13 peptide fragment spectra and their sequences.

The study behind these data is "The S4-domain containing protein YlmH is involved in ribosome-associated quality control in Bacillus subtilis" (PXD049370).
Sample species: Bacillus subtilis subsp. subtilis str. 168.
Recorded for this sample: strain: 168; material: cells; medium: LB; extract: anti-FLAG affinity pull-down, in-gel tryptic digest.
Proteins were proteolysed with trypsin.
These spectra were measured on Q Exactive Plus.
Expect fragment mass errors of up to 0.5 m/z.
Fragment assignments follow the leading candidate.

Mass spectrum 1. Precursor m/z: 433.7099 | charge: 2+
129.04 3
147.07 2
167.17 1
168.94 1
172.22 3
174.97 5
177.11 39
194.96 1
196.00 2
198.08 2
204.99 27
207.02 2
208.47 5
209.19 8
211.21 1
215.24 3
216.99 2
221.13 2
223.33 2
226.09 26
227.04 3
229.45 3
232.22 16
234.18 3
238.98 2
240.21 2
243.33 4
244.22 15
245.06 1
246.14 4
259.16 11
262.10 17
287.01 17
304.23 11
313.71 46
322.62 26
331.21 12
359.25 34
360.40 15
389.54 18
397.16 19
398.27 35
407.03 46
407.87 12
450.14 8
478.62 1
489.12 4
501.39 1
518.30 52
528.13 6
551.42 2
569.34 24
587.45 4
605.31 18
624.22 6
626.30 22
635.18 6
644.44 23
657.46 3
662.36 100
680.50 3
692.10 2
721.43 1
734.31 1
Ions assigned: {"y_2": 232.22, "y_4^2+": 209.19, "y_5": 518.30, "y_6": 605.31, "y_7": 662.36, "b_2": 204.99, "b_3": 262.10, "b_5": 450.14, "b_7": 635.18, "y_2-NH3": 215.24, "y_6-H2O": 587.45, "b_3-H2O": 244.22, "b_4-H2O": 331.21, "a_2": 177.11, "a_3": 234.18}
Hits:
* GFGSTGQGR	very strong, 99%
Source protein: Type II methyltransferase M1.BsuMI (ydiO, O34939)
Order taken from the database: G1-F2, G6-Q7, G8-R9

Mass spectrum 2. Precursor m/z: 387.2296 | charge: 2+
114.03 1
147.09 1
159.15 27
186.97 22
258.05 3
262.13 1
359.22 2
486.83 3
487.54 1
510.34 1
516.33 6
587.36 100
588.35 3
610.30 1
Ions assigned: {"y_1": 147.09, "y_5": 516.33, "y_6": 587.36, "b_2": 186.97, "b_3": 258.05, "b_7-NH3": 610.30, "a_2": 159.15, "y_6 isotope": 588.35}
Hits:
* SVAGNVVK	strong, 90%
Source protein: Uncharacterized protein YdcI (ydcI, O31489)
Order taken from the database: S1-V2, G4-V7

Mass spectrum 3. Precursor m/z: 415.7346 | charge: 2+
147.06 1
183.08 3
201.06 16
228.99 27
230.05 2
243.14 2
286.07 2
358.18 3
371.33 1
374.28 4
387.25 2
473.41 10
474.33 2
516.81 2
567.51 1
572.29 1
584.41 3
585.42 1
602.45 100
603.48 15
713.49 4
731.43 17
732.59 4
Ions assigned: {"y_1": 147.06, "y_3": 374.28, "y_4": 473.41, "y_5": 602.45, "y_6": 731.43, "b_2": 228.99, "b_3": 358.18, "y_2-NH3": 243.14, "y_5-H2O": 584.41, "y_6-H2O": 713.49, "a_2": 201.06, "y_4 isotope": 474.33, "y_5 isotope": 603.48, "y_6 isotope": 732.59}
Hits:
* VEEVNIK	very strong, 99%
Source protein: GTP pyrophosphokinase (relA, O54408)
Order taken from the database: N5-I6

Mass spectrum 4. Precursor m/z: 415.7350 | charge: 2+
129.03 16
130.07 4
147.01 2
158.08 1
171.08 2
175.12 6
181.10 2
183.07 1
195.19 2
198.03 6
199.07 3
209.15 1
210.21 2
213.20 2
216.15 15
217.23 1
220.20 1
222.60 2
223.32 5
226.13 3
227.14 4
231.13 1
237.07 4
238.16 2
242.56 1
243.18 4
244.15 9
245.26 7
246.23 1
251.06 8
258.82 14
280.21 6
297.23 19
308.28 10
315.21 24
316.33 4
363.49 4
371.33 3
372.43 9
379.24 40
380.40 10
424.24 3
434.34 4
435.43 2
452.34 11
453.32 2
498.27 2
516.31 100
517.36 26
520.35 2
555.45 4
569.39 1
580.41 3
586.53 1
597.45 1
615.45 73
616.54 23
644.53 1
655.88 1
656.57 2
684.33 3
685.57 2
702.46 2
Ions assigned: {"y_1": 175.12, "y_3": 379.24, "y_4": 516.31, "y_4^2+": 258.82, "y_5": 615.45, "y_5^2+": 308.28, "y_6^2+": 372.43, "b_2": 216.15, "b_3": 315.21, "b_4": 452.34, "b_3-H2O": 297.23, "b_4-H2O": 434.34, "y_3 isotope": 380.40, "b_4-H2O isotope": 435.43, "b_4 isotope": 453.32, "y_4 isotope": 517.36, "y_5 isotope": 616.54}
Hits:
* SKVHGFR	strong, 95%
Source protein: Large ribosomal subunit protein bL34 (rpmH, P05647)
Order taken from the database: G5-F6

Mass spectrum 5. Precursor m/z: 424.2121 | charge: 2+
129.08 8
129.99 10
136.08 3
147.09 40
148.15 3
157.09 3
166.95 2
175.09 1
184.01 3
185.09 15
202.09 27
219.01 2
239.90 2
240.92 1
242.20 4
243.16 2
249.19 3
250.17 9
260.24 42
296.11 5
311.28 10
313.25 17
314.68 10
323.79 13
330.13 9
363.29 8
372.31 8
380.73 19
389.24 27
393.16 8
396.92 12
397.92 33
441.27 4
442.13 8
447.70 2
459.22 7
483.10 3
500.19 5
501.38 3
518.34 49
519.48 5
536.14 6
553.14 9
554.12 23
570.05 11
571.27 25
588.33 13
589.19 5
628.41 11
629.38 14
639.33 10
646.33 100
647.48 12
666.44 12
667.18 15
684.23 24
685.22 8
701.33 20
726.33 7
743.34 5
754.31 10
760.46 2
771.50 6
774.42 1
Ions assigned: {"y_1": 147.09, "y_2": 260.24, "y_3": 389.24, "y_4": 518.34, "y_5": 646.33, "y_5^2+": 323.79, "y_6": 760.46, "y_6^2+": 380.73, "b_2": 202.09, "b_3": 330.13, "b_4": 459.22, "b_5": 588.33, "b_6": 701.33, "y_1-H2O": 129.08, "y_2-H2O": 242.20, "y_4-H2O": 500.19, "y_6-NH3": 743.34, "b_2-H2O": 184.01, "b_2-NH3": 185.09, "b_3-NH3": 313.25, "b_4-H2O": 441.27, "b_4-NH3": 442.13, "b_5-NH3": 571.27, "b_6-NH3": 684.23, "y_4 isotope": 519.48, "b_5 isotope": 589.19, "y_5 isotope": 647.48, "b_6-NH3 isotope": 685.22}
Hits:
* SNQEEIK	very strong, 99%
Source protein: Methyl-accepting chemotaxis protein McpB (mcpB, P39215)
Order taken from the database: none

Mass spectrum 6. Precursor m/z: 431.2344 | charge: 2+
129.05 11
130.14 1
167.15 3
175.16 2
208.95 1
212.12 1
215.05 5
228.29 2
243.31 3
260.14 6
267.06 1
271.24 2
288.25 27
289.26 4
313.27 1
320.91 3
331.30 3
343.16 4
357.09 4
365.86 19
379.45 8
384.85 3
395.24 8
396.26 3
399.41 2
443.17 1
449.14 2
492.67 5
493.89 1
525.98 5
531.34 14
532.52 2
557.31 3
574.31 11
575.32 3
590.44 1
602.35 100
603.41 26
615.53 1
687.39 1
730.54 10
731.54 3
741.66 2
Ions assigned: {"y_1": 175.16, "y_2": 288.25, "y_4": 531.34, "y_5": 602.35, "y_6": 730.54, "y_6^2+": 365.86, "b_2": 260.14, "b_3": 331.30, "b_5": 574.31, "b_6": 687.39, "b_2-NH3": 243.31, "b_5-NH3": 557.31, "y_4 isotope": 532.52, "b_5 isotope": 575.32, "y_5 isotope": 603.41, "y_6 isotope": 731.54}
Hits:
* MKANEIR	strong, 90%
Source protein: Large ribosomal subunit protein uL29 (rpmC, P12873)
Order taken from the database: N4-E5

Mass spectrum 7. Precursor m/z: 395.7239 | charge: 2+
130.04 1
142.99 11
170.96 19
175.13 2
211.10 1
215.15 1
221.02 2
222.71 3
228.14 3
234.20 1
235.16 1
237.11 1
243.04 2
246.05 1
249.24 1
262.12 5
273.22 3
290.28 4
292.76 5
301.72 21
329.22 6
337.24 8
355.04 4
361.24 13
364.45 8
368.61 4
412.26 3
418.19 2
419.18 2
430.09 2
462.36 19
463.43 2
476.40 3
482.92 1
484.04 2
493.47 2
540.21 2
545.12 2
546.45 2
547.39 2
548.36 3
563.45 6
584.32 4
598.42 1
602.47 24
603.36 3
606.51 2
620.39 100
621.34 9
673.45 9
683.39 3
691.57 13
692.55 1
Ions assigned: {"y_1": 175.13, "y_2": 262.12, "y_3": 361.24, "y_4": 462.36, "y_5": 563.45, "y_6": 620.39, "y_7": 691.57, "b_2": 170.96, "b_3": 228.14, "b_4": 329.22, "y_6-H2O": 602.47, "y_6-H2O^2+": 301.72, "y_7-H2O": 673.45, "b_5-H2O": 412.26, "a_2": 142.99, "y_4 isotope": 463.43, "y_6 isotope": 621.34, "y_7 isotope": 692.55}
Hits:
* VAGTTVSR	very strong, 99%
Source protein: DNA ligase (ligA, O31498)
Order taken from the database: none

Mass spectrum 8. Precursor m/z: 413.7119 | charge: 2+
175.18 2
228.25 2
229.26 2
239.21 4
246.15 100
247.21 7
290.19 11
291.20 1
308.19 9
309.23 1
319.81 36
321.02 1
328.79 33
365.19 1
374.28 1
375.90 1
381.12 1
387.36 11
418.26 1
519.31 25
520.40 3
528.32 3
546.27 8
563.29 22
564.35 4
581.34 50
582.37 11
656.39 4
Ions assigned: {"y_1": 175.18, "y_2": 246.15, "y_5": 519.31, "y_6": 656.39, "y_6^2+": 328.79, "b_3": 308.19, "b_6": 581.34, "y_2-NH3": 229.26, "y_6-H2O^2+": 319.81, "b_3-H2O": 290.19, "b_6-H2O": 563.29, "y_5 isotope": 520.40, "b_6-H2O isotope": 564.35, "b_6 isotope": 582.37}
Hits:
* GLHTGDAR	very strong, 99%
Source protein: Ribosomal large subunit pseudouridine synthase B (rluB, P35159)
Order taken from the database: G1-L2, T4-D6

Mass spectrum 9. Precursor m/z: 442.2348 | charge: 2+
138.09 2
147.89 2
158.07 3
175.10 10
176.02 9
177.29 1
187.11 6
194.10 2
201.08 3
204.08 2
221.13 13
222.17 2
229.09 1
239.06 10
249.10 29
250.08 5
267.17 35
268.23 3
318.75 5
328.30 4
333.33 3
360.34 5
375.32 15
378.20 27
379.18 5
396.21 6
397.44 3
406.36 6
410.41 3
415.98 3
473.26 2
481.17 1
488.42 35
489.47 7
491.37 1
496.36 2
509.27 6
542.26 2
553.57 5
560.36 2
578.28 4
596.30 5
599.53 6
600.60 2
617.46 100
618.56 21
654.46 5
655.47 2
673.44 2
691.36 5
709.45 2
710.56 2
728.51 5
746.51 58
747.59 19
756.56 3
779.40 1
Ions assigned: {"y_1": 175.10, "y_3": 375.32, "y_4": 488.42, "y_5": 617.46, "y_6": 746.51, "b_2": 267.17, "b_3": 396.21, "b_4": 509.27, "b_5": 596.30, "b_6": 709.45, "y_1-NH3": 158.07, "y_6-H2O": 728.51, "b_2-H2O": 249.10, "b_3-H2O": 378.20, "b_5-H2O": 578.28, "b_6-H2O": 691.36, "a_2": 239.06, "y_4 isotope": 489.47, "y_5 isotope": 618.56, "y_6 isotope": 747.59}
Hits:
* HEEISIR	very strong, 99%
Source protein: Cell shape-determining protein Mbl (mbl, P39751)
Order taken from the database: none

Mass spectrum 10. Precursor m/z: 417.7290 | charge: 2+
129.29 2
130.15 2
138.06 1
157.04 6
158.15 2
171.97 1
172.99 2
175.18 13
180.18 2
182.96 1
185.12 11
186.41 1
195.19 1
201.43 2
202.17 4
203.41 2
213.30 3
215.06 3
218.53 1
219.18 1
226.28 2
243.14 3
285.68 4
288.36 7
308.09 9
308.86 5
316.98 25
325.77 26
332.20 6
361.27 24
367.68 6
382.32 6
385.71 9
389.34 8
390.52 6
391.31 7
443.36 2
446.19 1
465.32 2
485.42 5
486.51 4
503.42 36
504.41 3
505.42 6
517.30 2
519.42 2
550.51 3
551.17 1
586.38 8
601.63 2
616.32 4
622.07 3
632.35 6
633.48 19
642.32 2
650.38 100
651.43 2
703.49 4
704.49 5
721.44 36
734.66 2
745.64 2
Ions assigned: {"y_1": 175.18, "y_2": 288.36, "y_3": 389.34, "y_4": 503.42, "y_5": 650.38, "y_5^2+": 325.77, "y_6": 721.44, "y_6^2+": 361.27, "b_2": 185.12, "b_3": 332.20, "y_4-H2O": 485.42, "y_5-H2O^2+": 316.98, "y_6-H2O": 703.49, "y_6-NH3": 704.49, "y_4 isotope": 504.41, "y_5 isotope": 651.43}
Hits:
* IAM[Oxidation]NTIR	very strong, 99%
Source protein: Nucleoid occlusion protein (noc, P37524)
Order taken from the database: none

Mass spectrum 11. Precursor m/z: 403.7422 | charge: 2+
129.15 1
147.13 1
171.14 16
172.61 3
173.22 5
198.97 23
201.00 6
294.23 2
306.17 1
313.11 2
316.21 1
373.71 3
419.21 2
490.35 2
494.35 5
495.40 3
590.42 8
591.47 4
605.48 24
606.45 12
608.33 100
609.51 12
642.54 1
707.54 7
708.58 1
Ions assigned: {"y_1": 147.13, "y_2": 294.23, "y_4": 494.35, "y_5": 608.33, "y_6": 707.54, "b_2": 198.97, "y_1-H2O": 129.15, "y_5-H2O": 590.42, "a_2": 171.14, "y_5-H2O isotope": 591.47, "y_5 isotope": 609.51, "y_6 isotope": 708.58}
Hits:
* VVNTVFK	very strong, 99%
Source protein: Teichoic acid poly(glycerol phosphate) polymerase (tagF, P13485)
Order taken from the database: T4-V5

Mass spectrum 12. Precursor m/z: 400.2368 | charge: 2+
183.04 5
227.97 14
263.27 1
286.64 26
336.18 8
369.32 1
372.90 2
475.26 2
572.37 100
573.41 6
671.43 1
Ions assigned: {"y_6": 572.37, "y_6^2+": 286.64, "y_7^2+": 336.18, "b_3": 227.97, "y_6 isotope": 573.41}
Hits:
* AGVPGASLK	strong, 90%
Source protein: Putative HTH-type transcriptional regulator YwnA (ywnA, P71036)
Order taken from the database: A1-G2, P4-K9

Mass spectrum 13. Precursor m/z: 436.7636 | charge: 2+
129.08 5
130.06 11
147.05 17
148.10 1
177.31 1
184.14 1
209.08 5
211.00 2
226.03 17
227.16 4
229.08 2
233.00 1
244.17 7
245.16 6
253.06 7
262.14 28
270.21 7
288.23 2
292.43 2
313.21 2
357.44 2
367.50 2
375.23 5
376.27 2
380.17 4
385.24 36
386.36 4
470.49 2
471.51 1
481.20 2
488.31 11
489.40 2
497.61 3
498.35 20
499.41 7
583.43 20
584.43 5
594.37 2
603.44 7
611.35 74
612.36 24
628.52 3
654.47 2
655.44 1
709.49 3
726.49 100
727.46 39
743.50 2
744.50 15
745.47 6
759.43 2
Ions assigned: {"y_1": 147.05, "y_2": 262.14, "y_3": 375.23, "y_4": 488.31, "y_5": 603.44, "b_2": 270.21, "b_3": 385.24, "b_4": 498.35, "b_5": 611.35, "b_6": 726.49, "y_1-H2O": 129.08, "y_1-NH3": 130.06, "y_2-H2O": 244.17, "b_4-NH3": 481.20, "b_5-NH3": 594.37, "b_6-NH3": 709.49, "a_5": 583.43, "y_3 isotope": 376.27, "b_3 isotope": 386.36, "y_4 isotope": 489.40, "b_4 isotope": 499.41, "b_5 isotope": 612.36, "b_6 isotope": 727.46}
Hits:
* IRDIIDK	very strong, 98%
Order taken from the database: I1-R2